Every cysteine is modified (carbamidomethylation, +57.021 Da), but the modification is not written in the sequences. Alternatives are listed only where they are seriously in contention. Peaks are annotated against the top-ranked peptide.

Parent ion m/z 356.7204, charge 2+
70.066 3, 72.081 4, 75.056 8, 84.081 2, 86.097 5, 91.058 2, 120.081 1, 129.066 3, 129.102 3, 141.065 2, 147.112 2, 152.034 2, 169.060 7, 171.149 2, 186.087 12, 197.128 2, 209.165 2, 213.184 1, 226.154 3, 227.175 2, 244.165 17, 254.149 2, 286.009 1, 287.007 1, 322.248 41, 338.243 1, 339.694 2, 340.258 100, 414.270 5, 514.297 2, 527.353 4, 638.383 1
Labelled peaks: 147.112 is y1 +K, 244.165 is y2 +P, 414.270 is y4 +GL, 527.353 is y5 +I, 186.087 is b2 +GQ, 129.102 is y1-18, 226.154 is y2-18, 638.383 is y6-17, 169.060 is b2-17, 70.066 is imm. P, 84.081 is imm. K-17, 86.097 is imm. L/I
Best candidate: GQIGLPK, firm
PTMs: none
Precursor error: -2.4 ppm
Matched intensity: 26%
Backbone bonds with an ion: 4 of 6
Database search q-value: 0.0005
Order taken from the database: G1-Q2, G4-L5

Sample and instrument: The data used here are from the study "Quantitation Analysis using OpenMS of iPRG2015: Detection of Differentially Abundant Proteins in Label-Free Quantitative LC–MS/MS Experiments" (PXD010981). The material is from Saccharomyces cerevisiae. Sample conditions: strain: S288c (ATCC 204508); material: tryptic digest of whole cells with spiked-in protein digests; spike-in mixture: sample 1. The peptides come from proteins digested with trypsin. MS2 spectra: HCD, acquired on Q Exactive.